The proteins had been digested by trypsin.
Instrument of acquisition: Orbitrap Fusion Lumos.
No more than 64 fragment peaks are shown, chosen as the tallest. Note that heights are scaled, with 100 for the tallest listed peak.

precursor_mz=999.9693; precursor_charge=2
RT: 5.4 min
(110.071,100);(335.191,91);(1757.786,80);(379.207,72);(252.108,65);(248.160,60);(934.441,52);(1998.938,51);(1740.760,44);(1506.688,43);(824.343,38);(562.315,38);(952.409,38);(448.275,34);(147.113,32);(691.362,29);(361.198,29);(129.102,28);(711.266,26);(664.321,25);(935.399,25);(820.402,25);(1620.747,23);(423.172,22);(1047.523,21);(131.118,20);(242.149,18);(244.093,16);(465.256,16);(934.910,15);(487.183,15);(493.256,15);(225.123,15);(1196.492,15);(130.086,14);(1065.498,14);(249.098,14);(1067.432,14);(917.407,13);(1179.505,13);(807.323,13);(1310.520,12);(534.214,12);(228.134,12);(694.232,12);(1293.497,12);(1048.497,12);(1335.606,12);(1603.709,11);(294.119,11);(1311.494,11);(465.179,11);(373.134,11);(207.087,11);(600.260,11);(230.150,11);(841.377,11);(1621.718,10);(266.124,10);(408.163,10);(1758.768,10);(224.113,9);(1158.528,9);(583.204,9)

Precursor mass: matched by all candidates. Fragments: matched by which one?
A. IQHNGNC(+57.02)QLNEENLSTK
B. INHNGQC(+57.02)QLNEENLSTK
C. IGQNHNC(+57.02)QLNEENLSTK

IQHNGNC(+57.02)QLNEENLSTK, option A.

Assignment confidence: 99%
Labelled peaks:
m/z 147.113: y1
m/z 248.160: y2
m/z 335.191: y3
m/z 448.275: y4
m/z 562.315: y5
m/z 691.362: y6
m/z 820.402: y7
m/z 934.441: y8
m/z 1047.523: y9
m/z 1335.606: y11
m/z 1506.688: y13
m/z 1620.747: y14
m/z 1757.786: y15
m/z 242.149: b2
m/z 379.207: b3
m/z 493.256: b4
m/z 664.321: b6
m/z 824.343: b7
m/z 952.409: b8
m/z 1065.498: b9
m/z 129.102: y1-H2O
m/z 130.086: y1-NH3
m/z 230.150: y2-H2O
m/z 917.407: y8-NH3
m/z 1603.709: y14-NH3
m/z 1740.760: y15-NH3
m/z 934.910: y16-NH3^2
m/z 225.123: b2-NH3
m/z 361.198: b3-H2O
m/z 807.323: b7-NH3
m/z 465.256: a4
m/z 224.113: HN-CO internal
m/z 228.134: LN internal
m/z 244.093: NE internal
m/z 252.108: HN internal
m/z 266.124: QH internal
m/z 373.134: NEE internal
m/z 423.172: HNGN internal
m/z 110.071: immonium H